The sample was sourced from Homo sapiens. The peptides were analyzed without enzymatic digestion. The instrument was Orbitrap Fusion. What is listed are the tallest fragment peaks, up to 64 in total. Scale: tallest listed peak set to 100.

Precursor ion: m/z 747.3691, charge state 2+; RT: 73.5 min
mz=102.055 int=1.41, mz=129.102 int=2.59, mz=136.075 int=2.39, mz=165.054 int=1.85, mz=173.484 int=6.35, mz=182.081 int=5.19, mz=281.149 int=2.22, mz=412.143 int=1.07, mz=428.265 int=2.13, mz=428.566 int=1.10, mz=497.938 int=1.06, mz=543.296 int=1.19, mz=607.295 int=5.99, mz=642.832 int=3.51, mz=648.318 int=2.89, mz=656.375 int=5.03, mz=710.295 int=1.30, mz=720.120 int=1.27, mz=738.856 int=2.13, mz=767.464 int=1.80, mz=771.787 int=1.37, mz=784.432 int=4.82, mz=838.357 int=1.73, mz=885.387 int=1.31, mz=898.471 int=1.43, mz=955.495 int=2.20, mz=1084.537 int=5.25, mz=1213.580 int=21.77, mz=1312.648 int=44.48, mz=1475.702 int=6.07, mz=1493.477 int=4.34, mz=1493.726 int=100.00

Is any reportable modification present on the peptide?
Nope.

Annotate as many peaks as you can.
  182.081 y1
  281.149 y2
  710.295 y6
  838.357 y7
  428.265 b3
  543.296 b4
  656.375 b5
  784.432 b6
  898.471 b7
  955.495 b8
  1084.537 b9
  1213.580 b10
  607.295 b10++
  1312.648 b11
  648.318 b11-NH3++
  738.856 prec-NH3++
  1493.726 prec
  102.055 imm. E
  136.075 imm. Y

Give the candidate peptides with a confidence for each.
  KLWDIQNGEEVY - secure, 99%

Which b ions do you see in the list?
b3, b4, b5, b6, b7, b8, b9, b10 and b11.

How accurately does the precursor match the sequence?
Computed m/z 747.3672, giving +2.6 ppm error.

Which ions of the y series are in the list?
y1, y2, y6 and y7.